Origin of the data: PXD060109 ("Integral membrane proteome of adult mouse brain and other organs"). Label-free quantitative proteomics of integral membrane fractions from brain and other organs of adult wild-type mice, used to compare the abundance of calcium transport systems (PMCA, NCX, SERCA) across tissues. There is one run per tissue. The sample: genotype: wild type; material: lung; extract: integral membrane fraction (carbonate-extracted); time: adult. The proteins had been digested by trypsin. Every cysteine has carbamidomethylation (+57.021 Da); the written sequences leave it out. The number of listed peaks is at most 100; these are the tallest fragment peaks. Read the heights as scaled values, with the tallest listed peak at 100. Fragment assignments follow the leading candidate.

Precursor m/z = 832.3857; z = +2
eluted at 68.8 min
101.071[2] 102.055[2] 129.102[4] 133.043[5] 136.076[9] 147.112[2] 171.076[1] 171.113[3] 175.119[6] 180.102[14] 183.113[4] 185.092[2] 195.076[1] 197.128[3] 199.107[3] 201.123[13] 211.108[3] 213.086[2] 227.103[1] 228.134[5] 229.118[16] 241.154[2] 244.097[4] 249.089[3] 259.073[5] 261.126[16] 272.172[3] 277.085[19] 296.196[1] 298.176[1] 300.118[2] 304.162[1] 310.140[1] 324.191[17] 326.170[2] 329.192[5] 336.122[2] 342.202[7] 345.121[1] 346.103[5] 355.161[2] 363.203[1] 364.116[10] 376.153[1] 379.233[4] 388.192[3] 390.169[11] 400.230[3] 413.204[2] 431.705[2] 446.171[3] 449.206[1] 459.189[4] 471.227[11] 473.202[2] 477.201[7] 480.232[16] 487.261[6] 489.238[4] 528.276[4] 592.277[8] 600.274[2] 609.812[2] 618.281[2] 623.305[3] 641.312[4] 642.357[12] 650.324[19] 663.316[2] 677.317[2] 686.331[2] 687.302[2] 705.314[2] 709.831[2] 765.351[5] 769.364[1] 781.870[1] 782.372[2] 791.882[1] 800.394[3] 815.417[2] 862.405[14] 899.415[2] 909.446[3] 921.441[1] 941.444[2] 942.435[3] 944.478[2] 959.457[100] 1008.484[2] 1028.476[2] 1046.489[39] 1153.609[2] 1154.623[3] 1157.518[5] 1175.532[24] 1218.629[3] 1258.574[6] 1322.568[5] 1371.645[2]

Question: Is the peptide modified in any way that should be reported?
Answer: Yes, it has oxidation on M4.

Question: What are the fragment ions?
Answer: y1 = 175.119 | y2 = 272.172 | y3 = 329.192 | y4 = 400.230 | y5 = 487.261 | y6 = 650.324 | y7 = 765.351 | y8 = 862.405 | y8^2+ = 431.705 | y9 = 959.457 | y9^2+ = 480.232 | y10 = 1046.489 | y11 = 1175.532 | y12 = 1322.568 | b2 = 229.118 | b3 = 342.202 | b4 = 489.238 | b5 = 618.281 | b6 = 705.314 | b8 = 899.415 | y9-H2O = 941.444 | y9-NH3 = 942.435 | y10-H2O = 1028.476 | y11-H2O = 1157.518 | y12-CH4SO = 1258.574 | y13-CH4SO = 1371.645 | b2-H2O = 211.108 | b3-H2O = 324.191 | b4-H2O = 471.227 | b5-H2O = 600.274 | b6-CH4SO = 641.312 | b6-H2O = 687.302 | a1 = 102.055 | a2 = 201.123 | a6 = 677.317 | internal-SP = 185.092 | internal-PD = 213.086 | internal-M(ox)E-CO = 249.089 | internal-M(ox)E-H2O = 259.073 | internal-LM(ox) = 261.126 | internal-M(ox)E = 277.085 | internal-PPD = 310.140 | internal-M(ox)ES-H2O = 346.103 | internal-M(ox)ES = 364.116 | internal-PDY = 376.153 | internal-LM(ox)E = 390.169 | internal-PPDY = 473.202 | internal-LM(ox)ES = 477.201 | imm. Y = 136.076

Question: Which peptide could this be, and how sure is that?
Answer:
1) EVLM(ox)ESPPDYSAGPR | 0.99

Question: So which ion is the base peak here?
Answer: The ion observed at m/z 959.457 is y9. It represents the last 9 residues (PPDYSAGPR), charge 1+.

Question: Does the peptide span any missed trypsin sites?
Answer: No, none.